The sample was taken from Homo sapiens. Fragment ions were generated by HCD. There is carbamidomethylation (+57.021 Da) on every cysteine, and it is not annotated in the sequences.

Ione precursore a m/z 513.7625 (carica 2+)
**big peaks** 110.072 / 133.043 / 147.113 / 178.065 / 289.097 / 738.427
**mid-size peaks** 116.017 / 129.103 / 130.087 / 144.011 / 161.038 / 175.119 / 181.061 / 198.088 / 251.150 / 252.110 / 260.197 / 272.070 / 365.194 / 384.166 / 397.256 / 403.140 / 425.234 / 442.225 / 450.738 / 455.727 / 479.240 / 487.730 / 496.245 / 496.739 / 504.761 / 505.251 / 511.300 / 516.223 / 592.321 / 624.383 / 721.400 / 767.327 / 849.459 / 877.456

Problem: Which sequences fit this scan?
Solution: CQNLNHLK, 99%

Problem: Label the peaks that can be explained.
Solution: immonium H = 110.072 | y1-H2O = 129.103 | y1-NH3 = 130.087 | a1 = 133.043 | y1 = 147.113 | internal HL = 251.150 | internal NH = 252.110 | y2 = 260.197 | b2-NH3 = 272.070 | b2 = 289.097 | internal LNH = 365.194 | b6²⁺ = 384.166 | y3 = 397.256 | b3 = 403.140 | y7-NH3²⁺ = 425.234 | internal NLNH = 479.240 | precursor-H2O²⁺ = 504.761 | precursor-NH3²⁺ = 505.251 | y4 = 511.300 | b4 = 516.223 | y5 = 624.383 | y6-NH3 = 721.400 | y6 = 738.427 | b6 = 767.327 | y7-NH3 = 849.459